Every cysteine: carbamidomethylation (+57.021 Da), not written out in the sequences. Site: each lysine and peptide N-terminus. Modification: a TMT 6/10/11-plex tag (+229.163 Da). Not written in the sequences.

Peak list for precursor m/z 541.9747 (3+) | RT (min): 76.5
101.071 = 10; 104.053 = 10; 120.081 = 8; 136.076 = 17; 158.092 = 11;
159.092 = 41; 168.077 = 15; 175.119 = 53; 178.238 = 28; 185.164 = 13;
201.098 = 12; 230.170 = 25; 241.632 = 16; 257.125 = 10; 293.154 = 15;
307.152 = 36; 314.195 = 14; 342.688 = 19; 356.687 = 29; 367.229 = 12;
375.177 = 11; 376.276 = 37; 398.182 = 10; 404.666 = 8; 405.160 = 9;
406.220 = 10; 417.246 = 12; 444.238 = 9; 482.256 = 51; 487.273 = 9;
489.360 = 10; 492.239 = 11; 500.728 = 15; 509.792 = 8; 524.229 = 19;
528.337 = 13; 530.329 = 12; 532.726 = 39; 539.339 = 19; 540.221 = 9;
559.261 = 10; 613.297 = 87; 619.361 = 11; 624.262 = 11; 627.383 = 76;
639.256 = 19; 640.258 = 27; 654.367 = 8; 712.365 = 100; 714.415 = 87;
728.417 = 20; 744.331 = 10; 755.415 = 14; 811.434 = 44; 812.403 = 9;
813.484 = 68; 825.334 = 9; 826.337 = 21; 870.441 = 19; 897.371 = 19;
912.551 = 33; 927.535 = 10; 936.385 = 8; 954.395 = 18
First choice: HDMVVVSPILER
P(correct): 0.99
Mods: only the fixed ones
Formula: C69[13C]4H123N18[15N]O20S
Mass error: +0.3 ppm
Intensity explained: 54%
Backbone bonds with an ion: 10 of 11
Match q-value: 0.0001
Protein: CN hydrolase domain-containing protein (UPB1, A0ABI8A9B9)
Location: 158-169
Neutral mass: 1622.902 Da
Fragment matches: {"immonium M": 104.053, "y1-NH3": 158.092, "y1": 175.119, "whole tag": 230.170, "b2 2+": 241.632, "b3 2+": 307.152, "y5 2+": 314.195, "b4 2+": 356.687, "b1": 367.229, "b5 2+": 406.220, "y3": 417.246, "b2": 482.256, "y4": 530.329, "b3": 613.297, "y5": 627.383, "b4": 712.365, "y6": 714.415, "b5": 811.434, "y7": 813.484, "y8": 912.551}

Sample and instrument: The sample is from Felis catus. Sample details: material: kidney medulla. The digest was prepared with trypsin. Data acquired on Orbitrap Fusion Lumos.